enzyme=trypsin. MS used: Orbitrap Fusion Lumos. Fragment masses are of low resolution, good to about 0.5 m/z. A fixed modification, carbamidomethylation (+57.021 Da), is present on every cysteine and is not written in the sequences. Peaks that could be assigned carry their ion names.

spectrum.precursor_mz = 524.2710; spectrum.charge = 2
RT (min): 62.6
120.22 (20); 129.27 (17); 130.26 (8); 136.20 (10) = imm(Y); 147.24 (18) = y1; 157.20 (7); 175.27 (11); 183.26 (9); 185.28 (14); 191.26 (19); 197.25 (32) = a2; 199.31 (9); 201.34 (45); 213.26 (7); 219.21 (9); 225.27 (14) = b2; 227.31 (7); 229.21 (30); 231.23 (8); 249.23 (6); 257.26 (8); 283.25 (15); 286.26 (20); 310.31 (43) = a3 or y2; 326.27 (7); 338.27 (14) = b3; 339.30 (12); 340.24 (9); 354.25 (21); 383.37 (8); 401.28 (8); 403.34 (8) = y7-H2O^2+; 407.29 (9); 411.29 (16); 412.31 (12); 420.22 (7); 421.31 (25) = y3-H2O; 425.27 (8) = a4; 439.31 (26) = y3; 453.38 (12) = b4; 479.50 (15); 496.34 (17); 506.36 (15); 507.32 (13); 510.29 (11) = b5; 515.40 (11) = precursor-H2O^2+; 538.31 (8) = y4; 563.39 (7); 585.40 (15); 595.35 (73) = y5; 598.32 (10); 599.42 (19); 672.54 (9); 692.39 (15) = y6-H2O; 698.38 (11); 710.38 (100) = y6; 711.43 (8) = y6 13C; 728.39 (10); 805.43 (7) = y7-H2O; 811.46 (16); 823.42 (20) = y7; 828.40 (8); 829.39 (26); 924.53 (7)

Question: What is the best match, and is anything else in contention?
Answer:
1) (-17.03)-QILDGVEYK, very strong

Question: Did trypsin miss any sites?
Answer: Zero missed sites.

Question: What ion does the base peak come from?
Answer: The annotation at m/z 710.38 is y6, which stands for the last 6 residues (DGVEYK), charge 1+.

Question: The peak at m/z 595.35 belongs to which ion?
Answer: The peak at m/z 595.35 is the ion y5, which here means the last 5 residues (GVEYK), charge 1+.